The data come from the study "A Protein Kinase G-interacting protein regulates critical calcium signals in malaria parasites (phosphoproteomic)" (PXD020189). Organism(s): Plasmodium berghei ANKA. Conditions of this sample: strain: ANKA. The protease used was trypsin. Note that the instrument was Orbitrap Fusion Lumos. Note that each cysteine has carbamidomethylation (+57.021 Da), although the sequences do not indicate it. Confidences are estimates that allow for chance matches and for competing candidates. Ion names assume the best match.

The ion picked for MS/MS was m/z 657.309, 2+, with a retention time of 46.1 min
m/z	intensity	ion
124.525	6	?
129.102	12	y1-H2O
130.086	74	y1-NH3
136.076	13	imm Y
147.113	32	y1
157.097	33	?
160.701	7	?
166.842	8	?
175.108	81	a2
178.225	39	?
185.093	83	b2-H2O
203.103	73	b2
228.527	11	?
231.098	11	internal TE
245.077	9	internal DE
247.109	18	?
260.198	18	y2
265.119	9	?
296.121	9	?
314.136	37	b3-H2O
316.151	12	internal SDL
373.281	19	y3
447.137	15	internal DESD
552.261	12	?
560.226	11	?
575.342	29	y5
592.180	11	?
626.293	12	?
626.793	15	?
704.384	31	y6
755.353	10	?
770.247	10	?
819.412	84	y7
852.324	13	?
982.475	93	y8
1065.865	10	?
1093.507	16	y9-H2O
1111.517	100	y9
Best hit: TTEYDESDLIK (confidence 99%)
PTMs: none
Share of listed intensity explained: 78%
Bond coverage: 8 of 10
Source protein: Structural maintenance of chromosomes protein (PBANKA_1108700, A0A509ALR5)
Protein positions: 802-812
Protein's organism: Plasmodium berghei
Observed mass: 1312.603 Da
Stretches of unproven order: S7-D8